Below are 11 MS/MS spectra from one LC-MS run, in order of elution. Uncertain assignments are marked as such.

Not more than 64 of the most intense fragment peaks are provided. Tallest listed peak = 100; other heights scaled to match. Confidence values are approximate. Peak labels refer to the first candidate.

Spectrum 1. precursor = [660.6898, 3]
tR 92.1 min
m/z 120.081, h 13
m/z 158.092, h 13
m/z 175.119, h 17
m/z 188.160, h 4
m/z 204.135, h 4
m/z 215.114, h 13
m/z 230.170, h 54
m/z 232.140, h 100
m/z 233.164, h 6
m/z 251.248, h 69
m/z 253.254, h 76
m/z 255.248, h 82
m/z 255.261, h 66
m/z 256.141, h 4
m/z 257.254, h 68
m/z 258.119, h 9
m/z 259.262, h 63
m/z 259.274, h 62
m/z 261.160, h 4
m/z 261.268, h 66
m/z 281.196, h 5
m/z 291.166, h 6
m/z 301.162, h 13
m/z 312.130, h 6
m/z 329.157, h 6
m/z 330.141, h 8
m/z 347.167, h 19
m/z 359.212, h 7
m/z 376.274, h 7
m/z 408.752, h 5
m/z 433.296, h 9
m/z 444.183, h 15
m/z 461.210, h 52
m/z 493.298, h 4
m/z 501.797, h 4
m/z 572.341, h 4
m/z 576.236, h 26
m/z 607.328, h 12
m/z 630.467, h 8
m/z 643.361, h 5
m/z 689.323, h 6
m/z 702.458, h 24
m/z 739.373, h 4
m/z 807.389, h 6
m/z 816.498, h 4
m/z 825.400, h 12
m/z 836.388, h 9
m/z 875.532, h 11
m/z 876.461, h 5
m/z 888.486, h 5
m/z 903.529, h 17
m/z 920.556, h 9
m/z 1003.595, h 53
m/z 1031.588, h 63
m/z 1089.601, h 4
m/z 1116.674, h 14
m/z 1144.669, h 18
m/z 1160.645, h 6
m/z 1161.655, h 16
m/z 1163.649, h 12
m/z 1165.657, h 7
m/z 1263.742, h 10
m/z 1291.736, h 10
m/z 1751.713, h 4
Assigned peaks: 120.081: F immonium | 158.092: y1-NH3 | 175.119: y1 | 215.114: y2-NH3 | 230.170: tag ion | 232.140: y2 | 329.157: y3-H2O | 330.141: y3-NH3 | 347.167: y3 | 408.752: b3^2 | 444.183: y4-NH3 | 461.210: y4 | 576.236: y5 | 689.323: y6 | 702.458: b2 | 816.498: b3 | 836.388: y7 | 875.532: a4 | 903.529: b4 | 1003.595: a5 | 1031.588: b5 | 1116.674: a6 | 1144.669: b6 | 1263.742: a7 | 1291.736: b7
What it could be:
1. [+229.1629]-K[+229.1629]DNSQLFIN[+0.9840]NN[+0.9840]GR (high)
Chemical formula: C79[13C]8H140N22[15N]2O28
Calculated monoisotopic mass: 1979.0478 Da
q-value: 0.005
Stretches of unproven order: K1-D2

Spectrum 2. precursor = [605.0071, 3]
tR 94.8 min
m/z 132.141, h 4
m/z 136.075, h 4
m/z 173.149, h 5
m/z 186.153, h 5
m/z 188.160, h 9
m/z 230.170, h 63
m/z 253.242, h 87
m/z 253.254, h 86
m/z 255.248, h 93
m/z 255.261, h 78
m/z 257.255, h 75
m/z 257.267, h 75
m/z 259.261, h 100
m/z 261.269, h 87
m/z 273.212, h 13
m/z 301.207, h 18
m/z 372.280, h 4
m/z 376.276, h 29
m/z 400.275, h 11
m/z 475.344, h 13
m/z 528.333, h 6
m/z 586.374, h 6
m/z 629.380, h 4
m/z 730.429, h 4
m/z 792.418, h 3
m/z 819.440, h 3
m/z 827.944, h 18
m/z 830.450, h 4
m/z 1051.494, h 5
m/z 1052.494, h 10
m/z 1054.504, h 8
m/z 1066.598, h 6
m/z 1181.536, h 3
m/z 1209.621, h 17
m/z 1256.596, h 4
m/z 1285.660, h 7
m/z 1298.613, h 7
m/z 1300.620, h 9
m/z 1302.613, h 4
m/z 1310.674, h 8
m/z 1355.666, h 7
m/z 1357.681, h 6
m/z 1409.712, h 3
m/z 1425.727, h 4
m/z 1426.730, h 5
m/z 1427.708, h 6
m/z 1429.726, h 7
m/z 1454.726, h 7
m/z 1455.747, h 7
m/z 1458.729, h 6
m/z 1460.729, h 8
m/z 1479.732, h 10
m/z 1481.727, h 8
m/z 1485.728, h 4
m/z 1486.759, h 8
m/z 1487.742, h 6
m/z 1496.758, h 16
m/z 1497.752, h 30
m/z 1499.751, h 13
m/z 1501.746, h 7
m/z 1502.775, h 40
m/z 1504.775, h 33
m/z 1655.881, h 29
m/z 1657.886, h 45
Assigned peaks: 230.170: tag ion | 273.212: a1 | 301.207: b1 | 372.280: a2 | 376.276: y1 | 400.275: b2 | 475.344: y2 | 528.333: b3 | 586.374: y3-H2O | 629.380: b4 | 730.429: b5 | 1209.621: b9
What it could be:
1. [+229.1629]-AVQTTLQTDEVK[+229.1629] with a sodium ion in place of a proton (+21.982 Da); the site is not settled (low)

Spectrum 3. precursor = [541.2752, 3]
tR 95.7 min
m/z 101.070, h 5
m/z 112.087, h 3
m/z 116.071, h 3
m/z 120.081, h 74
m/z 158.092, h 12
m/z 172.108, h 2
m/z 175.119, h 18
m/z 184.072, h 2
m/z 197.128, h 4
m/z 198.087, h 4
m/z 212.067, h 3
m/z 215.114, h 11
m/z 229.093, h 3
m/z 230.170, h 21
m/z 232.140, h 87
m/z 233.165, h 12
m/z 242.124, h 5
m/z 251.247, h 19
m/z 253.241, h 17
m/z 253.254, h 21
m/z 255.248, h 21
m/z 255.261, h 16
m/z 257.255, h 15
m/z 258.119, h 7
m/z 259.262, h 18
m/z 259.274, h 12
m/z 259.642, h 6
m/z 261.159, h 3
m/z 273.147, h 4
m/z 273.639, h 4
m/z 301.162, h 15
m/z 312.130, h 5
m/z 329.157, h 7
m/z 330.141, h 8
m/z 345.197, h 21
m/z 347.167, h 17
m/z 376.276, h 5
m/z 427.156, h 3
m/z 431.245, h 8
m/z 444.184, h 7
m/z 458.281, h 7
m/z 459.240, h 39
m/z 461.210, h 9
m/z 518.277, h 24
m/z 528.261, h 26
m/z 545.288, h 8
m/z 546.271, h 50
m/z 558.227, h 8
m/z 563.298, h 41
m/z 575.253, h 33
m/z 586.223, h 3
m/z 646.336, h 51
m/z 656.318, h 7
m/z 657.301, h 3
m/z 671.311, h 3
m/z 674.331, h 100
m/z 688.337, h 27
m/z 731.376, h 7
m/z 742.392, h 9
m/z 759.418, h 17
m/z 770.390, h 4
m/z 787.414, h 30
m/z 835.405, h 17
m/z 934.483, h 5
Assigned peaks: 101.070: Q immonium | 112.087: R-NH3 immonium | 120.081: F immonium | 158.092: y1-NH3 | 175.119: y1 | 215.114: y2-NH3 | 229.093: internal NN | 230.170: tag ion | 232.140: y2 | 233.165: internal LF-CO | 261.159: internal LF | 329.157: y3-H2O | 330.141: y3-NH3 | 345.197: b1 | 347.167: y3 | 431.245: a2 | 444.184: y4-NH3 | 459.240: b2 | 461.210: y4 | 518.277: a3 | 528.261: b3-H2O | 546.271: b3 | 558.227: y5-NH3 | 575.253: y5 | 646.336: a4 | 656.318: b4-H2O | 657.301: b4-NH3 | 671.311: y6-NH3 | 674.331: b4 | 688.337: y6 | 759.418: a5 | 770.390: b5-NH3 | 787.414: b5 | 835.405: y7 | 934.483: b6
What it could be:
1. [+229.1629]-DNSQLFINNN[+0.9840]GR (very high)
Chemical formula: C65[13C]4H109N20[15N]O24
Calculated monoisotopic mass: 1620.8059 Da
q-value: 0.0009
Stretches of unproven order: none

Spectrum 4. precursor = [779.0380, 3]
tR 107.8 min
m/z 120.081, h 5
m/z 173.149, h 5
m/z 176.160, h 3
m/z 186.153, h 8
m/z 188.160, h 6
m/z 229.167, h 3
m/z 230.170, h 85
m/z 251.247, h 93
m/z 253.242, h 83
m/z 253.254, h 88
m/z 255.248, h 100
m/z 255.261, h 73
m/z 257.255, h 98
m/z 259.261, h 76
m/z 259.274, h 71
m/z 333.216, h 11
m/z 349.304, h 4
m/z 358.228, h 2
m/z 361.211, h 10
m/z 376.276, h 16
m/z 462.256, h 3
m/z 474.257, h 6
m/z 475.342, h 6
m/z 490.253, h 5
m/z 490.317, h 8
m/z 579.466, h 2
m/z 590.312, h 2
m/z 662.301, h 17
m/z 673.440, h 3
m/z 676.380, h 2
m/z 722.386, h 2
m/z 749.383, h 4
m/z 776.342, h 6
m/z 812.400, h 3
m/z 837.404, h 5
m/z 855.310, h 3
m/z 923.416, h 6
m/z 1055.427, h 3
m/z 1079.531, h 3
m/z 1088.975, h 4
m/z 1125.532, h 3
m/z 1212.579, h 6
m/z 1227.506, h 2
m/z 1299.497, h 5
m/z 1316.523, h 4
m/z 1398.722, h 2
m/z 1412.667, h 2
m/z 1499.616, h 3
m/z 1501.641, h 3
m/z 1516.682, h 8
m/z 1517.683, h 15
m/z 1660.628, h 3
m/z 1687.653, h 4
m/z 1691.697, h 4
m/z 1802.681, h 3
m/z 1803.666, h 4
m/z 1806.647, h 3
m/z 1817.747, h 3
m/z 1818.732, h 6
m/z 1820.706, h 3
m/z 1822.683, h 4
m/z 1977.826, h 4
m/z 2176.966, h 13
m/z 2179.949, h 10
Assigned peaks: 120.081: F immonium | 230.170: tag ion | 333.216: a1 | 361.211: b1 | 376.276: y1 | 462.256: a2 | 490.253: b2 | 490.317: y2 | 662.301: b4 | 776.342: b5 | 812.400: y5 | 837.404: y14^2 | 923.416: b6 | 1125.532: y9 | 1212.579: y10
What it could be:
1. [+229.1629]-MEGDNFSLSGNAANGENK[+229.1629] and a sodium ion in place of a proton (+21.982 Da), position not fixed by the fragments (low)

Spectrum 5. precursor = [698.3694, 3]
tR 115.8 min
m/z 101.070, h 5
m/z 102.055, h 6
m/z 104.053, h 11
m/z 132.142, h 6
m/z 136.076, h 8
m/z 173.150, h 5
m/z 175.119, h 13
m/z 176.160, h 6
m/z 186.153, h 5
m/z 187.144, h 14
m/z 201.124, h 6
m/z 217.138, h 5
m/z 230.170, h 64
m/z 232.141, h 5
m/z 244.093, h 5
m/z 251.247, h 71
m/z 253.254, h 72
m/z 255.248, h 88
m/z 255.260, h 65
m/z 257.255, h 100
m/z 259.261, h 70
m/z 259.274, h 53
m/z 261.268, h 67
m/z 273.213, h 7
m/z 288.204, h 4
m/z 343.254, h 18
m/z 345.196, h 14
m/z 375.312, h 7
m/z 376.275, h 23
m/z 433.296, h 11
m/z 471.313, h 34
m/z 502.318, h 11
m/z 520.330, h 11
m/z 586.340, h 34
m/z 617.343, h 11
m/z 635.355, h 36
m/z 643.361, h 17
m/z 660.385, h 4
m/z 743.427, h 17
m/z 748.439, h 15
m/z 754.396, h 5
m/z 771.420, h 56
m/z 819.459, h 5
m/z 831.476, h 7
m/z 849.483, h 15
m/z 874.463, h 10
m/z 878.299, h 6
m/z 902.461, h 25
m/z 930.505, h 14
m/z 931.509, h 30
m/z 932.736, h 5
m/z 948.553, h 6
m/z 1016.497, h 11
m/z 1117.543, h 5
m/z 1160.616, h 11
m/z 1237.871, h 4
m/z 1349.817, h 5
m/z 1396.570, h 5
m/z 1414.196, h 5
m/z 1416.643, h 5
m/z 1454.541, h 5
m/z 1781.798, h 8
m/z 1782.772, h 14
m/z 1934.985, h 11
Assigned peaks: 101.070: Q immonium | 102.055: E immonium | 104.053: M immonium | 230.170: tag ion | 343.254: b1 | 376.275: y1 | 433.296: y2 | 471.313: b2 | 502.318: y3-H2O | 520.330: y3 | 586.340: b3 | 617.343: y4-H2O | 635.355: y4 | 643.361: b4 | 743.427: a5 | 748.439: y5 | 771.420: b5 | 831.476: y6-H2O | 849.483: y6 | 874.463: a6 | 902.461: b6 | 948.553: y7 | 1016.497: b7
What it could be:
1. [+229.1629]-LQN[+0.9840]GQMNEVTLN[+0.9840]SGK[+229.1629] (very high)
Chemical formula: C82[13C]8H151N21[15N]2O31S
Calculated monoisotopic mass: 2092.0876 Da
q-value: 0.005
Stretches of unproven order: none

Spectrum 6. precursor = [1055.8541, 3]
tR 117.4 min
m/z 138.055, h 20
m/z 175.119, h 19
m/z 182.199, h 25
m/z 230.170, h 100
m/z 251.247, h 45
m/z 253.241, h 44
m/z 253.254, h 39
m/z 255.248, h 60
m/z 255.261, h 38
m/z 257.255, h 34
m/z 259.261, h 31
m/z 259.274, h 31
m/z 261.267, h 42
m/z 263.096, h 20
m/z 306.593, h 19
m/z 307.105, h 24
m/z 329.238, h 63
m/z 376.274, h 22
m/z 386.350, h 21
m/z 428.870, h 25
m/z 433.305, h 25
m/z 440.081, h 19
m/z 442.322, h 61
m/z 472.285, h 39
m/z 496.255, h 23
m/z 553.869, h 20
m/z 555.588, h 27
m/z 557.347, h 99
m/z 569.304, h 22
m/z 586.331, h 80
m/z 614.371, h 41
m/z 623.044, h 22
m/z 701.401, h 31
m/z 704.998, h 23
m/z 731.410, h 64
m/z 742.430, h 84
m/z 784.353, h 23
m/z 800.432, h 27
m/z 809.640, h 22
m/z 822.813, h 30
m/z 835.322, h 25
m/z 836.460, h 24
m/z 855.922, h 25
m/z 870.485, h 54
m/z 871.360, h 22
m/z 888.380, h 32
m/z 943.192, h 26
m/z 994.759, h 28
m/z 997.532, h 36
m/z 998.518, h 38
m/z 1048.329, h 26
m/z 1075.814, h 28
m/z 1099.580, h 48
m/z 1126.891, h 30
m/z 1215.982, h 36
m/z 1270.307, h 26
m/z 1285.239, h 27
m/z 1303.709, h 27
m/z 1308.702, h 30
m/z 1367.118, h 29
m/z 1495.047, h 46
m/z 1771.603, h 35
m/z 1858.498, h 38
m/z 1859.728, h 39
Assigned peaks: 175.119: y1 | 230.170: tag ion | 329.238: b1 | 442.322: b2 | 472.285: y4 | 557.347: b3 | 569.304: y5-NH3 | 586.331: y5 | 614.371: b4 | 742.430: b5 | 800.432: y7 | 870.485: b6 | 998.518: y9 | 1099.580: b8
What it could be:
1. [+229.1629]-VIN[+0.9840]GQQQTIDSSSSNYNTPTVN[+0.9840]NPSLR (moderate)
2. [+229.1629]-VIN[+0.9840]GQQQTIDSSSSN[+0.9840]YNTPTVNNPSLR (very low)
3. [+229.1629]-VIN[+0.9840]GQQQTIDSSSSNYN[+0.9840]TPTVNNPSLR (very low)
These differ only in where the modification sits.

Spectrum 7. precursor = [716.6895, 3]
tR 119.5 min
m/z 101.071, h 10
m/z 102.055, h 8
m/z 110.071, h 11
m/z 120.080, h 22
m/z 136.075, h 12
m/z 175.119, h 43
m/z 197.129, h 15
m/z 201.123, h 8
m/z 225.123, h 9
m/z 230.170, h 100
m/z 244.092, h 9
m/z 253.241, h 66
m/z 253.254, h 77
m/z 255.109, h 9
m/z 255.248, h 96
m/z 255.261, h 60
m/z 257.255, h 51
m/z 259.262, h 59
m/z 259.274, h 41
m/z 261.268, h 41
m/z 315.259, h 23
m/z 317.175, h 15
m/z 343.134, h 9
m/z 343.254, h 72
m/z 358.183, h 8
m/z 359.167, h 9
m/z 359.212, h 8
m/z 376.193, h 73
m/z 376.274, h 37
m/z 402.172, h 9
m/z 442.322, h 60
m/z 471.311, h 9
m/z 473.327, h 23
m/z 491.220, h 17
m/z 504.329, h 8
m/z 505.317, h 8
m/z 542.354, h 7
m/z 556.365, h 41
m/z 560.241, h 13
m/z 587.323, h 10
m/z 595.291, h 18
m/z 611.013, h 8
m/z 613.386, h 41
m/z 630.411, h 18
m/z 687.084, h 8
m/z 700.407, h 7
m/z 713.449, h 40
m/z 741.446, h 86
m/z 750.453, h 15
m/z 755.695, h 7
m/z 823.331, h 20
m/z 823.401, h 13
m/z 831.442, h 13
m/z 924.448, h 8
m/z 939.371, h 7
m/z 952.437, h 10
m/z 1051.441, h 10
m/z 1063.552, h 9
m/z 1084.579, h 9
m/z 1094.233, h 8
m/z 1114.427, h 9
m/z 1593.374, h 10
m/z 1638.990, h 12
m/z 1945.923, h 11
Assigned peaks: 101.071: Q immonium | 175.119: y1 | 230.170: tag ion | 315.259: a1 | 343.254: b1 | 358.183: y3-H2O | 359.167: y3-NH3 | 376.193: y3 | 442.322: b2 | 491.220: y4 | 556.365: b3 | 560.241: y5-H2O | 613.386: b4 | 713.449: a5 | 741.446: b5 | 823.331: y7 | 1051.441: y9
What it could be:
1. [+229.1629]-IVNGQLQDIDMNSN[+0.9840]SNR (high)
Chemical formula: C84[13C]4H147N26[15N]O33S
Calculated monoisotopic mass: 2147.0480 Da
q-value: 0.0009
Stretches of unproven order: L6-D8, I9-D10, M11-S13, S15-N16

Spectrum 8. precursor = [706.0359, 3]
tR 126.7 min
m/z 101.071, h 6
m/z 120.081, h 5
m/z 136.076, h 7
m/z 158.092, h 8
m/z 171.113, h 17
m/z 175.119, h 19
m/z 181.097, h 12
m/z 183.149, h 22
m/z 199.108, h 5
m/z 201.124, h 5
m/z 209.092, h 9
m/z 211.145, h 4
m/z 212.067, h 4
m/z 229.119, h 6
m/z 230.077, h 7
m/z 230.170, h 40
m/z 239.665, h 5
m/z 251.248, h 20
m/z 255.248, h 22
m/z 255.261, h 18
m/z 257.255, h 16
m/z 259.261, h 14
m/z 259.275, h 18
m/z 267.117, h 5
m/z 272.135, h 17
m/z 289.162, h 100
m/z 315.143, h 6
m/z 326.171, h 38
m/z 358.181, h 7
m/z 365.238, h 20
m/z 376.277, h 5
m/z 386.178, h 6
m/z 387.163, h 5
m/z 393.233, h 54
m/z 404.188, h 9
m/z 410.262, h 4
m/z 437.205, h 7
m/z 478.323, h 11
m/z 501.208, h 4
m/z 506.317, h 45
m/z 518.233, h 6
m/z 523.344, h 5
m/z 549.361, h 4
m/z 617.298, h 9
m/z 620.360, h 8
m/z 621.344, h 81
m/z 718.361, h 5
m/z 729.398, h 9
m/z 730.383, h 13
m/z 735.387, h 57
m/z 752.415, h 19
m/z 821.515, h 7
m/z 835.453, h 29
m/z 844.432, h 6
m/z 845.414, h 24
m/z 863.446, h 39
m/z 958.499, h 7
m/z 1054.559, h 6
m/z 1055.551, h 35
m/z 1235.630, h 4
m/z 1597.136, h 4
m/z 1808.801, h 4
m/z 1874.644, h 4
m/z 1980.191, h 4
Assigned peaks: 101.071: Q immonium | 136.076: Y immonium | 158.092: y1-NH3 | 171.113: internal PT-CO | 175.119: y1 | 181.097: internal PT-H2O | 183.149: internal PI-CO | 199.108: internal PT | 201.124: internal IN[+0.9840]-CO | 211.145: internal PI | 229.119: internal IN[+0.9840] | 230.077: internal N[+0.9840]N | 230.170: tag ion | 272.135: y2-NH3 | 289.162: y2 | 326.171: internal PID | 365.238: a1 | 386.178: y3-H2O | 387.163: y3-NH3 | 393.233: b1 | 404.188: y3 | 478.323: a2 | 501.208: y4-NH3 | 506.317: b2 | 518.233: y4 | 617.298: y5 | 621.344: b3 | 718.361: b4-NH3 | 730.383: y6 | 735.387: b4 | 835.453: a5 | 845.414: y7 | 863.446: b5 | 958.499: y8 | 1055.551: y9 | 1235.630: y11-H2O
What it could be:
1. [+229.1629]-YIN[+0.9840]NQPTPIDIVNN[+0.9840]NR (moderate)
2. [+229.1629]-YINN[+0.9840]QPTPIDIVNN[+0.9840]NR (very low)
These differ only in where the modification sits.

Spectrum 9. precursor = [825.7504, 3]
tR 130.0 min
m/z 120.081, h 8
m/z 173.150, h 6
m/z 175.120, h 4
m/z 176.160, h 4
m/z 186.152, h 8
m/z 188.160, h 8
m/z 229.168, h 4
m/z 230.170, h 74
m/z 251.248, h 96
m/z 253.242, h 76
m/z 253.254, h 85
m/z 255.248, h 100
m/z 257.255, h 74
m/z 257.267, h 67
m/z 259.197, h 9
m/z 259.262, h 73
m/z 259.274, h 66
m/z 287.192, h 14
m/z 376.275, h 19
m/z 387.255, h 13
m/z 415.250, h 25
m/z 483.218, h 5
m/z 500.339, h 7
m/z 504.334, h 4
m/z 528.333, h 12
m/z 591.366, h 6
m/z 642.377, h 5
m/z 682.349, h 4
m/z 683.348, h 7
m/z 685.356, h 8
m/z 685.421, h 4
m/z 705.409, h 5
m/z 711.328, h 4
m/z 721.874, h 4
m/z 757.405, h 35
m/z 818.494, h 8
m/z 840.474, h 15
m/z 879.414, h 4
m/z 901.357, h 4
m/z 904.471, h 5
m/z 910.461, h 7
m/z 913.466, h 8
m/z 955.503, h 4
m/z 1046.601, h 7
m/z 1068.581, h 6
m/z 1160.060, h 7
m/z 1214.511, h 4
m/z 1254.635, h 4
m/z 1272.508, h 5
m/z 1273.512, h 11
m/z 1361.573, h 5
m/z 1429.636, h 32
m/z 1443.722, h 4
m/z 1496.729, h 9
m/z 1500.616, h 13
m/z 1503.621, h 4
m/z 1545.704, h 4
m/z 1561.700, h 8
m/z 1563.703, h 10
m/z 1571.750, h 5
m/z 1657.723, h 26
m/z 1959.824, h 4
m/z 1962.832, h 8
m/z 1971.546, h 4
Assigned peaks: 120.081: F immonium | 230.170: tag ion | 259.197: a1 | 287.192: b1 | 376.275: y1 | 387.255: a2 | 415.250: b2 | 500.339: a3 | 504.334: y2 | 528.333: b3 | 591.366: y3 | 642.377: b4 | 705.409: y4 | 721.874: y11^2 | 757.405: b5 | 818.494: y5 | 904.471: b6 | 955.503: y6 | 1068.581: y7
What it could be:
1. [+229.1629]-GQLNDFESTADIDINSQK[+229.1629] and a sodium ion in place of a proton (+21.982 Da), position not fixed by the fragments (high)

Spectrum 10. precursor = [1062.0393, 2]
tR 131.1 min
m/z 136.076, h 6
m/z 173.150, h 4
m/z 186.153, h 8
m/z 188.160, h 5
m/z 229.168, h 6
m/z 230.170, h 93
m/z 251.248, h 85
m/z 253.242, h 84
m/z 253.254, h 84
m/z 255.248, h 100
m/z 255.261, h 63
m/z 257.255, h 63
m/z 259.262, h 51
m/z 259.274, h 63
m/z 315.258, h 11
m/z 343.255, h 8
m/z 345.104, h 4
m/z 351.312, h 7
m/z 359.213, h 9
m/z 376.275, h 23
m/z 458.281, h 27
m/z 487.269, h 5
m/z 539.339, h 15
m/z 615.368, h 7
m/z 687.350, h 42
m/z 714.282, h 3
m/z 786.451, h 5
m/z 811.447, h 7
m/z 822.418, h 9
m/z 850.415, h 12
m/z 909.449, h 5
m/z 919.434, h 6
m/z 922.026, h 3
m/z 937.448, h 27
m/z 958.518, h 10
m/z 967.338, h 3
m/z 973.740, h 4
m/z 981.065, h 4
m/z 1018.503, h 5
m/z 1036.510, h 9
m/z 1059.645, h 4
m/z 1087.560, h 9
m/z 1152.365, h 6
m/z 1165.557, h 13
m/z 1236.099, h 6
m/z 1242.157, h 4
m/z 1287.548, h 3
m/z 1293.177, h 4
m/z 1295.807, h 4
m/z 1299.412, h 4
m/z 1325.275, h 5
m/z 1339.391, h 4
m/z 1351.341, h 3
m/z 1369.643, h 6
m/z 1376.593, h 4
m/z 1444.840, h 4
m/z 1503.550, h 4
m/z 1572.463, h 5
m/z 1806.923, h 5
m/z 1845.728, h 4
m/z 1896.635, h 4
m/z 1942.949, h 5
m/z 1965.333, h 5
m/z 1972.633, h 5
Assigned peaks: 136.076: Y immonium | 230.170: tag ion | 315.258: a1 | 343.255: b1 | 345.104: internal N[+0.9840]ND | 376.275: y1 | 458.281: b2 | 539.339: y2 | 687.350: b4 | 811.447: y5 | 822.418: a5 | 850.415: b5 | 909.449: a6 | 919.434: b6-H2O | 937.448: b6 | 958.518: y6 | 1018.503: b7-H2O | 1036.510: b7 | 1087.560: y7 | 1165.557: b8 | 1369.643: b10
What it could be:
1. [+229.1629]-LN[+0.9840]NDYSVEFGSQYK[+229.1629] (very high)
Chemical formula: C90[13C]8H145N19[15N]2O31
Calculated monoisotopic mass: 2122.0624 Da
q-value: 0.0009
Stretches of unproven order: N3-D4, S11-Q12

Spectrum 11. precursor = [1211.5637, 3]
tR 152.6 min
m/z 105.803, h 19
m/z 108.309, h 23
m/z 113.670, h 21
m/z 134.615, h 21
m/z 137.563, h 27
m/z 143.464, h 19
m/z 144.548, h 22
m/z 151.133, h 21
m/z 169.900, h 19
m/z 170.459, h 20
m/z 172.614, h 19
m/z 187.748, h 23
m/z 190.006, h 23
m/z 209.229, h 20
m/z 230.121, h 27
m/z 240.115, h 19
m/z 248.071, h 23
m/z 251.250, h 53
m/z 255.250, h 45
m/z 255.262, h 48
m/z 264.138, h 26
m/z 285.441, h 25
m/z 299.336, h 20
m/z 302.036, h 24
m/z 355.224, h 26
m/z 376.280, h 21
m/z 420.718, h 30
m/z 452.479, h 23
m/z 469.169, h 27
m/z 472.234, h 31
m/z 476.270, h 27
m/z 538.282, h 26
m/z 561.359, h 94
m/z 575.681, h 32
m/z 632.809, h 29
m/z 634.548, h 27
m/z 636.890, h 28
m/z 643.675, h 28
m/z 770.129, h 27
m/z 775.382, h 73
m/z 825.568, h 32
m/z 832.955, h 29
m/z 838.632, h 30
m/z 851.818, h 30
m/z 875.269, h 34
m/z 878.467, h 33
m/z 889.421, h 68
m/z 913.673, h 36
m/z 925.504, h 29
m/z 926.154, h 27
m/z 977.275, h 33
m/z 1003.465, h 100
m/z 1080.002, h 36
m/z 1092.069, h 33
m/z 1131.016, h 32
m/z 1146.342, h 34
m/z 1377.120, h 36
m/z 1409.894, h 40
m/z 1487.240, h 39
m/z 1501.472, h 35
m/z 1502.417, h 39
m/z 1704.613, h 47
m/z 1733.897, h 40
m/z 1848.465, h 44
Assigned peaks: 376.280: y1 | 561.359: y3 | 775.382: b5 | 889.421: b6 | 1003.465: b7
What it could be:
1. [+229.1629]-SNTQDNNPYDAESSMQYSLYAFSNNGQK[+229.1629] via the M+1 peak (low)
2. [+229.1629]-SNTQDNNPYDAESSMQYSLYAFSNN[+0.9840]GQK[+229.1629] (very low)
Deamidation and a 13C precursor both add about 1 Da.

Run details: The sample was sourced from Mytilus galloprovincialis. Experimental condition: material: oocytes; multiplexed conditions: seawater control, DMSO 1.5 M, ethylene glycol 1.5 M, each cryoprotectant with flash freezing or monitored slow freezing; fraction: 3. Proteolytic enzyme: trypsin. The instrument in this experiment was LTQ Orbitrap Elite.